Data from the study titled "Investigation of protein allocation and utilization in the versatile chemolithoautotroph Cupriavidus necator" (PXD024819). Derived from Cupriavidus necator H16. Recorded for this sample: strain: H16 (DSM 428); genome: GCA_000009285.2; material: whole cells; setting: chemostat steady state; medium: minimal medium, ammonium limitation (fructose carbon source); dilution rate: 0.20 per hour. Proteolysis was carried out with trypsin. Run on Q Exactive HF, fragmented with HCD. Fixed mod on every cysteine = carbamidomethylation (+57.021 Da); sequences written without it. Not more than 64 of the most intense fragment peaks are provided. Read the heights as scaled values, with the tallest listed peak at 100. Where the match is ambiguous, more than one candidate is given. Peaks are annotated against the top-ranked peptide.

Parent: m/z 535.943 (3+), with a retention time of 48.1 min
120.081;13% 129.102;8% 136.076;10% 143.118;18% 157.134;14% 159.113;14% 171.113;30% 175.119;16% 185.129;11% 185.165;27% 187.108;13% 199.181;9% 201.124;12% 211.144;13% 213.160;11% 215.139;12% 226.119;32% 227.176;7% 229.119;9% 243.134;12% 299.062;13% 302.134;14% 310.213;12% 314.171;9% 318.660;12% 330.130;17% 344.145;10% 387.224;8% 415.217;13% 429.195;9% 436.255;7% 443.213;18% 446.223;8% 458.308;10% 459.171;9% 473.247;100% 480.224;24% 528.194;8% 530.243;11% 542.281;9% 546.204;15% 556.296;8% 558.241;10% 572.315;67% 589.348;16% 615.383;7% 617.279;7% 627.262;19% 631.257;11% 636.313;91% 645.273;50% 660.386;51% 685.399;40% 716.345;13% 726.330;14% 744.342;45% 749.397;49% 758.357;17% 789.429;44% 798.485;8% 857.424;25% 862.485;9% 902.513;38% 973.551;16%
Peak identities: 175.12 is y1 +R, 480.22 is y4 +GM(ox)T, 636.31 is y6 +VG, 318.66 is y6^2, 749.40 is y7 +L, 862.49 is y8 +I, 187.11 is b2 +VS, 302.13 is b3 +D, 415.22 is b4 +I, 530.24 is b5 +D, 645.27 is b6 +D, 744.34 is b7 +V, 857.42 is b8 +I, 473.25 is y5-CH4SO, 572.32 is y6-CH4SO, 685.40 is y7-CH4SO, 798.49 is y8-CH4SO, 627.26 is b6-H2O, 726.33 is b7-H2O, 159.11 is a2, 387.22 is a4, 617.28 is a6, 716.35 is a7, 330.13 is int(DDV), 344.15 is int(DID), 443.21 is int(IDDV), 459.17 is int(DIDD)
Suggested sequence: VSDIDDVILVGGM(ox)TR
Estimated probability: 99%
Not ruled out: none in contention
Formula: C67H116N18O25S
Matched intensity: 56%
Bond coverage: 10 of 14
From protein: Chaperone protein DnaK (dnaK, Q0K757)
Location: 332-346
Precursor neutral mass: 1604.807 Da
Order not fixed by the main ion series: V1-S2, V10-G11, G12-T14
Probably mixed in: VALEAMVLAR, 2+, precursor 536.81. Ions: 171.11 is b2, 458.31 is y4, 589.35 is y5, 660.39 is y6, 789.43 is y7, 902.51 is y8, 973.55 is y9